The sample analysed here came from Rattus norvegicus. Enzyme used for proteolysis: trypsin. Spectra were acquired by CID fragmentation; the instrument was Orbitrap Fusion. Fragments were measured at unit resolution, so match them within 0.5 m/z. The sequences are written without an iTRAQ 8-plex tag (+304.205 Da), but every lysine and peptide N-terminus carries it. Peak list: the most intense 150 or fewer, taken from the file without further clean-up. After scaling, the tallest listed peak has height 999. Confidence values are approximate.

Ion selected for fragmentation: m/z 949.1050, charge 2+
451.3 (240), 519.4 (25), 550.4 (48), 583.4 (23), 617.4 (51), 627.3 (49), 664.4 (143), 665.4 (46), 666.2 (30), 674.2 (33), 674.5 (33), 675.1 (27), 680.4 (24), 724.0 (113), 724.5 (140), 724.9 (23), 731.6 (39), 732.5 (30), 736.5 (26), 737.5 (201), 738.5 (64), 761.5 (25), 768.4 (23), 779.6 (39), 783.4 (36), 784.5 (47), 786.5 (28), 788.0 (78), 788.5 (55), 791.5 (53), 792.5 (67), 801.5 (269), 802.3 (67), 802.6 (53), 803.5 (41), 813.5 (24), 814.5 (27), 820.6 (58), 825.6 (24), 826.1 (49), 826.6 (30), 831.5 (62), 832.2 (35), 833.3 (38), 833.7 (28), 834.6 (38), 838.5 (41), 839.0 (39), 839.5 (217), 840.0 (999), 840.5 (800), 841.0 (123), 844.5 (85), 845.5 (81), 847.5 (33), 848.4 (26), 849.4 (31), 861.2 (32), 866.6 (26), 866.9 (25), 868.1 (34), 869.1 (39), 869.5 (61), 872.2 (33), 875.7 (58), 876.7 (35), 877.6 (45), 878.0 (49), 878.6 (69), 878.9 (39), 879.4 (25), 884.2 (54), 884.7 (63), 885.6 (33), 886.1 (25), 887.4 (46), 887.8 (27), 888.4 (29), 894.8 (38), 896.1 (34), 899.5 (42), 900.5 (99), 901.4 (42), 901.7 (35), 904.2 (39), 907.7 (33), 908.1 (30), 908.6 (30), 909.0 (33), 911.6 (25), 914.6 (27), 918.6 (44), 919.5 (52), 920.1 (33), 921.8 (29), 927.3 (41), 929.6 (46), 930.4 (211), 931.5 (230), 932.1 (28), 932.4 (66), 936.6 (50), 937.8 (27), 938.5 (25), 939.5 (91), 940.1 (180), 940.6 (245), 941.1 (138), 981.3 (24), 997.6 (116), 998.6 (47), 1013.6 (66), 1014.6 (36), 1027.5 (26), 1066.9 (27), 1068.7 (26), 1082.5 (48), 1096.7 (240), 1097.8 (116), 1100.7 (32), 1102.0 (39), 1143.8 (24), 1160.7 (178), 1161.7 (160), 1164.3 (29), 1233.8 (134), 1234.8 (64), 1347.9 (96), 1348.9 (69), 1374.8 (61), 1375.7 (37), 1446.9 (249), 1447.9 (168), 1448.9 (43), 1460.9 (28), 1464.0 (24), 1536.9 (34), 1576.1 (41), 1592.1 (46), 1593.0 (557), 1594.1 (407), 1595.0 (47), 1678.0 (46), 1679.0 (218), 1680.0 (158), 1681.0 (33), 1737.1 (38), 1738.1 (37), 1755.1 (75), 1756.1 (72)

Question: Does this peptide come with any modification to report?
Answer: No, there is none to report.

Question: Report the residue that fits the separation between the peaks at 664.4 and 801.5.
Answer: Between the peaks lies a gap of 137.1, matching histidine (H), for which the residue mass is 137.1.

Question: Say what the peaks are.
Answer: y1+ +K = 451.3, y2+ +V = 550.4, y3+ +N = 664.4, y4+ +H = 801.5, y5+ +V = 900.5, y6+ +L = 1013.6, y7+ +F = 1160.7, b1+ +K = 737.5, b2+ +F = 884.7, b3+ +L = 997.6, b4+ +V = 1096.7, b5+ +H = 1233.8, b6+ +N = 1347.9, b7+ +V = 1446.9, b7++ = 724.0, b2-H2O+ = 866.6, parent-H2O++ = 940.1, y3+ 13C = 665.4, b1+ 13C = 738.5, y4+ 13C = 802.3, b2+ 13C = 885.6, y5+ 13C = 901.4, b3+ 13C = 998.6, y6+ 13C = 1014.6, b4+ 13C = 1097.8, y7+ 13C = 1161.7, b5+ 13C = 1234.8, b6+ 13C = 1348.9, b7+ 13C = 1447.9

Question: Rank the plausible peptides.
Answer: KFLVHNVK 0.99

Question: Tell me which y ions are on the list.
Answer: y1, y2, y3, y4, y5, y6 and y7.

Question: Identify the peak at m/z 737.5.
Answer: The signal at m/z 737.5 corresponds to b1+, namely the first residue (K), charge 1+.